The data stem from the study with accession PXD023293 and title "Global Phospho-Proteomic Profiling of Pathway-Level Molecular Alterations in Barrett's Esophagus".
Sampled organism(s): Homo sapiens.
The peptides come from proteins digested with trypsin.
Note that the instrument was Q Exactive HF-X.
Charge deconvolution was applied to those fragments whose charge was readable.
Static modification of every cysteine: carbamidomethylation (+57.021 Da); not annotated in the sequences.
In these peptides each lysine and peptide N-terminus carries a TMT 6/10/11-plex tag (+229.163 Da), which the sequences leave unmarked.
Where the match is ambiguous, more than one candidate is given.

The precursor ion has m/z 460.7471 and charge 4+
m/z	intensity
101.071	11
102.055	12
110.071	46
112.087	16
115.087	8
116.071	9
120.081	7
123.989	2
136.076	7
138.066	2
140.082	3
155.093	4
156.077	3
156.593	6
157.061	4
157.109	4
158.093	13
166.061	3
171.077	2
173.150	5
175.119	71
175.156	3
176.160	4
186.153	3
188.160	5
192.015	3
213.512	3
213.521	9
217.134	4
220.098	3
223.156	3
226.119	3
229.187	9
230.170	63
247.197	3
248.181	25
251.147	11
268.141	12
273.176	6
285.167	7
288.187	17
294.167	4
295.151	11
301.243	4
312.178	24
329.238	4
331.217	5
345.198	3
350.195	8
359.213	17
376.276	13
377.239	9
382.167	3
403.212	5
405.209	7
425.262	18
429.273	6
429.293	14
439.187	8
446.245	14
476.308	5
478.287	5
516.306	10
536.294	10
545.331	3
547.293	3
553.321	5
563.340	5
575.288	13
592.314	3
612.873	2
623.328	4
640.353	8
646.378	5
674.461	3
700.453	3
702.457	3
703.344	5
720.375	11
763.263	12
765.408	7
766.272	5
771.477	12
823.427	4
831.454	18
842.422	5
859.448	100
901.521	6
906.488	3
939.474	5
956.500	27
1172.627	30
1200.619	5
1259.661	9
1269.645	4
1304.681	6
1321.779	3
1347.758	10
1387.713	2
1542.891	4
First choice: ESEQRPPFSQLHR (99%)
Modified residues: only the fixed ones | Formula: C77[13C]4H127N24[15N]O24 | Calculated mass: 1838.9590 Da | Precursor error: +0.1 ppm | Protein: Epithelial discoidin domain-containing receptor 1 (DDR1, Q08345) | Protein positions: 891-903 | Protein's organism: Homo sapiens
Annotation: Imm-Q 101.071 | Imm-E 102.055 | Imm-H 110.071 | Imm-R-NH3 112.087 | Imm-F 120.081 | y2 2+ 156.593 | y1-H2O 157.109 | y1-NH3 158.093 | y1 175.119 | tag ion 230.170 | QR internal 285.167 | y2-H2O 294.167 | y2-NH3 295.151 | y2 312.178 | a1 331.217 | b1 359.213 | y3 425.262 | b2 446.245 | y4-NH3 536.294 | a3 547.293 | y4 553.321 | b3 575.288 | y5-NH3 623.328 | y5 640.353 | b4 703.344 | a5 831.454 | b5-NH3 842.422 | b5 859.448 | b6-NH3 939.474 | b6 956.500 | a8 1172.627 | b8 1200.619 | b9-H2O 1269.645